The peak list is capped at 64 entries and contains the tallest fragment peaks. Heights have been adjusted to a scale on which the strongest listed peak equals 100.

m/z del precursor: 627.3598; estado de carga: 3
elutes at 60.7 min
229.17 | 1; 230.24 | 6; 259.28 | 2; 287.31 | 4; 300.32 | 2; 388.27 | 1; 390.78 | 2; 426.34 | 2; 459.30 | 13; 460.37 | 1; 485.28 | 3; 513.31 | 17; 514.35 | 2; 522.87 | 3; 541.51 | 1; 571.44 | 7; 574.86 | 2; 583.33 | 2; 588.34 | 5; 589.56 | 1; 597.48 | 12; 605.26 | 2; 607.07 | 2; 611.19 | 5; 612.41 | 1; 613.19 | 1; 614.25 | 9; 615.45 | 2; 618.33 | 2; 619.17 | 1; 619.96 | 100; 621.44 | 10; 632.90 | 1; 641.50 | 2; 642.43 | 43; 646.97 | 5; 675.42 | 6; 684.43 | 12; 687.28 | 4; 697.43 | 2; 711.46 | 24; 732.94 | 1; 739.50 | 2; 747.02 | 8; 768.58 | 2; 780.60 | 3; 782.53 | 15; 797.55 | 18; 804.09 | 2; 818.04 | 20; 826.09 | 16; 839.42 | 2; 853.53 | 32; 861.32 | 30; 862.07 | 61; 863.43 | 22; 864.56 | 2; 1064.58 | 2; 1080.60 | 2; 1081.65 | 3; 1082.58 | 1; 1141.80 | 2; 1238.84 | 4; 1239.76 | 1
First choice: [TMT6plex]-GPEEPPK[TMT6plex]VEAAAAR (confidence 0.99)
Modifications: a TMT 6/10/11-plex tag on the N-terminus and a TMT 6/10/11-plex tag on K7
Bonds covered: 11 of 13
Species: Paratrimastix pyriformis
Observed mass: 1879.058 Da
Identified fragments:
459.30 y5
230.24 y5++
588.34 y6
687.28 y7
522.87 y8++
1238.84 y10
619.96 y10++
684.43 y11++
797.55 y13++
287.31 b1
513.31 b3
642.43 b4
597.48 b7++
646.97 b8++
747.02 b10++
782.53 b11++
818.04 b12++
853.53 b13++
675.42 y11-H2O++
485.28 a3
711.46 b9++ or a5
621.44 precursor-H2O+++
460.37 y5 M+1
514.35 b3 M+1
1239.76 y10 M+1

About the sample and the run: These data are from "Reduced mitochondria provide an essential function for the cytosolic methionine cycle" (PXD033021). Sample origin: Paratrimastix pyriformis. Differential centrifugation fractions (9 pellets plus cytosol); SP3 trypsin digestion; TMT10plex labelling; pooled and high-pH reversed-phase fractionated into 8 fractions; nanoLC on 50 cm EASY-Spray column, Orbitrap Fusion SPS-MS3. Sample conditions: material: cells; tmt channels: differential centrifugation subcellular fractions (LOPIT). Protease for the digest: trypsin. Data were collected with CID fragmentation on Orbitrap Fusion. Fragments were measured at unit resolution, so match them within 0.5 m/z.